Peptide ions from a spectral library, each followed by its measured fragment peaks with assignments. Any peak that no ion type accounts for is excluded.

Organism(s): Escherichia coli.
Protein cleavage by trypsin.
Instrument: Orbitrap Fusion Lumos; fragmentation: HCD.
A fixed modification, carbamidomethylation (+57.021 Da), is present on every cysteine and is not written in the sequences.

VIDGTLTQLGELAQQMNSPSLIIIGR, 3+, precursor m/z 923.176
185.165(178) a2
213.160(99) b2
232.141(568) y2
257.125(99) internal-QQ
345.226(319) y3
434.786(188) y8^2
458.310(518) y4
571.394(175) y5
599.342(162) b6
655.869(94) y12-18^2
656.364(158) y12-17^2
700.390(103) b7
720.394(112) y13-17^2
728.904(171) y13^2
828.449(208) b8
868.564(999) y8
913.996(185) y17^2
917.171(203) p-18^3
917.504(464) p-17^3
941.533(391) b9
955.596(466) y9
1052.618(97) y10-17
1069.639(951) y10
1127.597(308) b11
1200.679(598) y11
1212.151(107) y23-17^2
1240.681(206) b12
1311.717(336) b13
1328.739(344) y12
1439.776(156) b14
1456.799(111) y13
1567.833(103) b15
Posterior probability: 99%

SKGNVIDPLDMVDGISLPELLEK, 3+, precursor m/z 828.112
216.135(24) b2
227.104(27) internal-PE
258.146(45) y2-18
271.141(20) internal-GNV
276.157(70) y2
326.173(96) internal-IDP
340.188(61) internal-LPE
346.145(21) internal-DMV
364.715(41) y6^2
389.241(59) y3
441.200(58) internal-DPLD
453.273(39) internal-LPEL
486.269(49) b5
502.326(55) y4
520.277(69) b10^2
556.282(28) internal-PLDMV
582.317(36) internal-PELLE
585.798(104) b11^2
599.354(147) b6
635.332(122) b12^2
671.310(85) internal-PLDMVD
692.846(99) b13^2
712.847(26) b14-17^2
714.382(214) b7
721.357(205) b14^2
728.422(848) y6
768.894(33) b15-18^2
769.391(40) b15-17^2
777.899(271) b15^2
812.410(101) b16-18^2
821.415(144) b16^2
822.109(34) p-18^3
841.506(283) y7
868.952(123) b17-18^2
877.957(93) b17^2
884.978(38) y16^2
924.519(57) b9
928.539(999) y8
1039.546(224) b10
1041.623(94) y9
1098.645(252) y10
1104.089(32) b21^2
1170.587(240) b11
1195.661(32) y11-18
1213.672(483) y11
1269.655(80) b12
1312.741(60) y12
1384.683(37) b13
1441.705(129) b14
Posterior probability: 99%

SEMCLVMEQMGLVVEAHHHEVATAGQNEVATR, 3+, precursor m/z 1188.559
175.119(37) y1
217.083(75) b2
274.123(34) internal-CL
292.079(40) internal-MC
348.124(60) b3
373.192(36) internal-CLV
405.164(53) internal-MCL
446.274(32) y4
504.233(31) internal-MCLV
508.155(96) b4
593.244(48) a5
603.229(61) b5-18
621.239(132) b5
692.313(37) a6
702.298(65) b6-18
720.309(143) b6
810.401(54) y15^2
851.350(47) b7
874.441(50) y8
878.931(45) y16^2
914.449(90) y17^2
945.477(48) y9
978.971(80) y18^2
980.393(53) b8
1028.506(157) y19^2
1046.525(66) y10
1078.040(98) y20^2
1078.541(145) y20^2 iso1
1108.450(39) b9
1116.534(41) y30^3
1116.870(116) y30^3 iso1
1117.556(85) y11
1134.583(45) y21^2
1163.093(259) y22^2
1182.891(164) p-17^3
1216.632(85) y12
1228.613(212) y23^2
1239.491(36) b10
1284.131(142) y24-17^2
1292.643(157) y24^2
1345.675(57) y13
1348.158(57) y25-18^2
1357.164(240) y25^2
1414.178(59) y26-17^2
1422.685(506) y26^2
1423.186(999) y26^2 iso1
1463.711(30) y27-17^2
1472.219(293) y27^2
1482.734(112) y14
1528.761(77) y28^2
1619.794(83) y15
1756.852(34) y16
Posterior probability: 99%